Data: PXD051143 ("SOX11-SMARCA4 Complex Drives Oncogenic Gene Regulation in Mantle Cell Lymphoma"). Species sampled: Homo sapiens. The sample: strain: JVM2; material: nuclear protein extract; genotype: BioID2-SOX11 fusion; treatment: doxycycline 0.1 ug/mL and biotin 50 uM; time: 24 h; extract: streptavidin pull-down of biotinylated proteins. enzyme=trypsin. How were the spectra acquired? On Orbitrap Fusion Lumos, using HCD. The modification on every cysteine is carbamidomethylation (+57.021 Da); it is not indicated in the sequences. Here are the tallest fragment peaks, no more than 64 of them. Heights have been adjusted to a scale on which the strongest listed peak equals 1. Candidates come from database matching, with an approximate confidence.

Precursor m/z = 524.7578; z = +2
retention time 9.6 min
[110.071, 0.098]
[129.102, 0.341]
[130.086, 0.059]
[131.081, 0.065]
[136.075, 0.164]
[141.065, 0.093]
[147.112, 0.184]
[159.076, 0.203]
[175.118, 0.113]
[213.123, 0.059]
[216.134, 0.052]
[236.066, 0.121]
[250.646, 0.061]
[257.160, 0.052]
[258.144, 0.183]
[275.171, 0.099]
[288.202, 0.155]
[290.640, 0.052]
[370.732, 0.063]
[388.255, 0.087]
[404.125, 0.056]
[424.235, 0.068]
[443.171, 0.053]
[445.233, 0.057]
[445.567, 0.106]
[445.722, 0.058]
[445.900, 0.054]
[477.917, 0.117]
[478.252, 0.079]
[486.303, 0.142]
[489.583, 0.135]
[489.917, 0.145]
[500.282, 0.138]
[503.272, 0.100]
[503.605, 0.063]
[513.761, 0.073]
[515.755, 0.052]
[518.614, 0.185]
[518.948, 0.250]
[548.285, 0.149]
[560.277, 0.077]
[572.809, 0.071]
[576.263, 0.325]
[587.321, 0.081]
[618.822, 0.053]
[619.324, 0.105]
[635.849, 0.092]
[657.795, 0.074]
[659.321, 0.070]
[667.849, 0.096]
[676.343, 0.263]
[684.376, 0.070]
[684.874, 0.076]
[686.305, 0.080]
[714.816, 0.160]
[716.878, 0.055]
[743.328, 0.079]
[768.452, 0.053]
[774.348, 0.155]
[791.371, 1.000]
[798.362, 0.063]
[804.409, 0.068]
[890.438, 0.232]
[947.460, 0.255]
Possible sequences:
1. TGVDQCIQK [99%]
Error: -0.8 ppm
Bonds covered: 8 of 8
Protein: Mediator of RNA polymerase II transcription subunit 28 (MED28, Q9H204)
Position in protein: 75-83
Measured neutral mass: 1047.501 Da
Residues the ladder does not order: none
Fragment assignments: 129.102 -> y_1-H2O, 130.086 -> y_1-NH3, 131.081 -> a_2, 141.065 -> b_2-H2O, 147.112 -> y_1, 159.076 -> b_2, 257.160 -> y_2-H2O, 258.144 -> b_3, 275.171 -> y_2, 388.255 -> y_3, 404.125 -> int(DQC), 445.722 -> y_7²⁺, 515.755 -> precursor-H2O²⁺, 548.285 -> y_4, 659.321 -> y_5-NH3, 676.343 -> y_5, 774.348 -> b_7, 791.371 -> y_6, 890.438 -> y_7, 947.460 -> y_8